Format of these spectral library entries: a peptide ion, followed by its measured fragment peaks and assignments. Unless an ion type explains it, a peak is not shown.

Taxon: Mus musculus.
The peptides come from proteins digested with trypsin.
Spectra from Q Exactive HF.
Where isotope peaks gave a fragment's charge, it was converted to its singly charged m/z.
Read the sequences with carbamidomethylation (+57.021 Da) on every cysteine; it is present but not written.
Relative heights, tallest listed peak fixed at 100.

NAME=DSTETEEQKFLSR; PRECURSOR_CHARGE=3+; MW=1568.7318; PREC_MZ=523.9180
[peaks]
    175.0719 <100> a2
    569.2999 <86> y9(2+)
    120.0814 <79> imm F
    522.3043 <60> y4
    684.3452 <55> y11(2+)
    650.4016 <38> y5
    175.1196 <28> y1
    262.1519 <23> y2
    375.2358 <22> y3
    1036.5472 <21> y8
    203.0668 <21> b2
    624.8173 <19> y10-18(2+)
How sure: very high, 99%

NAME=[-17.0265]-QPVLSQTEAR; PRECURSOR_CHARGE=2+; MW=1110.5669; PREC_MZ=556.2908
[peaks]
    691.3365 <100> y6
    280.1655 <38> a3
    185.1648 <33> internal-VL-28
    604.3049 <33> y5
    476.2462 <25> y4
    209.0922 <24> b2
    246.1561 <22> y2
    175.1189 <21> y1
    804.4213 <20> y7
    213.1597 <9> internal-VL
    673.3245 <6> y6-18
    903.4877 <5> y8
    181.0970 <4> a2
    375.1981 <4> y3
    216.0978 <4> internal-SQ
How sure: very high, 99%

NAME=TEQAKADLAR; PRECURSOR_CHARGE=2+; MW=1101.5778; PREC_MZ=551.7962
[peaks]
    1102.5865 <100> precursor
    744.4365 <45> y7
    101.0715 <34> imm Q
    203.1029 <31> a2
    231.0980 <31> b2
    427.7469 <30> y8-18(2+)
    545.3056 <28> y5
    428.2382 <27> y8-17(2+)
    359.2404 <24> y3
    175.1193 <20> y1
    673.4001 <11> y6
    474.2672 <10> y4
    872.4933 <9> y8
    492.2690 <8> y9-18(2+)
How sure: very high, 99%